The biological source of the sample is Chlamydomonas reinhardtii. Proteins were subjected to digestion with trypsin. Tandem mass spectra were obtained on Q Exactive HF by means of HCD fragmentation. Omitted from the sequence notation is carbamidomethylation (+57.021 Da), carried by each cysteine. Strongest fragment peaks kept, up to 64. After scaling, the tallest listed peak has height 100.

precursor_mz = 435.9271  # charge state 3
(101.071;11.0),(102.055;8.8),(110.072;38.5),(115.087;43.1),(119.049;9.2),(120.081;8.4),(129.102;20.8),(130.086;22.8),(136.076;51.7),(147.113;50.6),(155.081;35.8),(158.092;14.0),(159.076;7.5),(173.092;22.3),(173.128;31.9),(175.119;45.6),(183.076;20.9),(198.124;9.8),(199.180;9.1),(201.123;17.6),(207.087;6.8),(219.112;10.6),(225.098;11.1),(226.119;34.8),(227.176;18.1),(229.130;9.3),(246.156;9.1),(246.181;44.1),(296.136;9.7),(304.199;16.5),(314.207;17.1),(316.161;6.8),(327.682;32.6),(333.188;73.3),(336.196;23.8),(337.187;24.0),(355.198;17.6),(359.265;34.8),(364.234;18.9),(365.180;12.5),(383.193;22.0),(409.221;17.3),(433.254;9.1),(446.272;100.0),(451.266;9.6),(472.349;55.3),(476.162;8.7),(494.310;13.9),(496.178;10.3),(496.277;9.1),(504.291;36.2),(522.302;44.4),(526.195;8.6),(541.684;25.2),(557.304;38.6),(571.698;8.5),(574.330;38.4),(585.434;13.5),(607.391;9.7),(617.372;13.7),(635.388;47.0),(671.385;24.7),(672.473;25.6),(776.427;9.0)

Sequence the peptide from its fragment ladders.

Neutral precursor mass: 1304.759 Da, from m/z 435.9271 at charge 3+.

y-ion series, C-terminus onward, starting at 19.018 (water plus a proton):
y1 175.119: +156.101 = R
y2 246.156: +71.037 = A
y3 333.188: +87.032 = S
y4 446.272: +113.084 = L/I
y5 574.330: +128.058 = Q
y6 671.385: +97.055 = P
From the end of the y ladder to the whole peptide (MH+): 634.38 = residues not identified by this step

b ions read from the N-terminal end; the starting point is a proton (1.007):
b2 227.176: +226.169 = perhaps L/I + L/I
b3 364.234: +137.058 = H
b4 451.266: +87.032 = S
b5 522.302: +71.036 = A
b6 635.388: +113.086 = L/I

Result: <226.169>HSALPQLSAR, incomplete where a mass is shown. Leu and Ile weigh the same, so both are written L.

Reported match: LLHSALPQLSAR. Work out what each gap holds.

LL accounts for the 226.169 gap (calc. 226.168).
The whole peptide comes to 1304.756 Da, against 1304.759 measured.

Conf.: confident, 99%
Peak labels:
imm. Q: 101.071
imm. H: 110.072
y1-NH3: 158.092
internal SA: 159.076
internal LS-CO: 173.128
y1: 175.119
internal PQ-CO: 198.124
a2: 199.180
internal LS: 201.123
internal HS-H2O: 207.087
internal HS: 225.098
internal PQ: 226.119
b2: 227.176
y2-NH3: 229.130
y2: 246.156
internal HSA: 296.136
y3-NH3: 316.161
y6-NH3++: 327.682
y3: 333.188
y6++: 336.196
b3: 364.234
internal LHSA: 409.221
b4-H2O: 433.254
y4: 446.272
b4: 451.266
a5: 494.310
b5-H2O: 504.291
b5: 522.302
y5-NH3: 557.304
y5: 574.330
a6: 607.391
b6-H2O: 617.372
b6: 635.388
y6: 671.385